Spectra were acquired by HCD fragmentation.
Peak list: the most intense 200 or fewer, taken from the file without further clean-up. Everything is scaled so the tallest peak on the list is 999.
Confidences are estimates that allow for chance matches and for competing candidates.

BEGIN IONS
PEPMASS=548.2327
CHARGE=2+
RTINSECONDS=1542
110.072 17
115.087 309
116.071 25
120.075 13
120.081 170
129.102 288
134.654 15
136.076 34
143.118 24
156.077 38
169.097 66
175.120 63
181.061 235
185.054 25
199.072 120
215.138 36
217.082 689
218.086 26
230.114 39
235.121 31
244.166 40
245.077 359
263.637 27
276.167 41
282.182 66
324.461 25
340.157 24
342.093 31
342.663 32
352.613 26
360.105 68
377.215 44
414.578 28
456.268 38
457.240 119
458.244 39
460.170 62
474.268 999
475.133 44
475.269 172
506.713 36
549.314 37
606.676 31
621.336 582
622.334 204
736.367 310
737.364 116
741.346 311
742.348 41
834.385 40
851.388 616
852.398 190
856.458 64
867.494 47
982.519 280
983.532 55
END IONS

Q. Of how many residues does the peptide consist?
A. Its length is 9 residues.

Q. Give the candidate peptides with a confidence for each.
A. DEDDFPTTR (prob. 99%)

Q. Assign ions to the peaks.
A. 175.12 y1 +R | 276.17 y2 +T | 377.22 y3 +T | 474.27 y4 +P | 621.34 y5 +F | 736.37 y6 +D | 851.39 y7 +D | 245.08 b2 +DE | 360.11 b3 +D | 475.13 b4 +D | 457.24 y4-NH3 | 342.09 b3-H2O | 217.08 a2 | 120.08 imm. F | 218.09 a2 isotope | 458.24 y4-NH3 isotope | 475.27 y4 isotope | 622.33 y5 isotope | 737.36 y6 isotope | 852.40 y7 isotope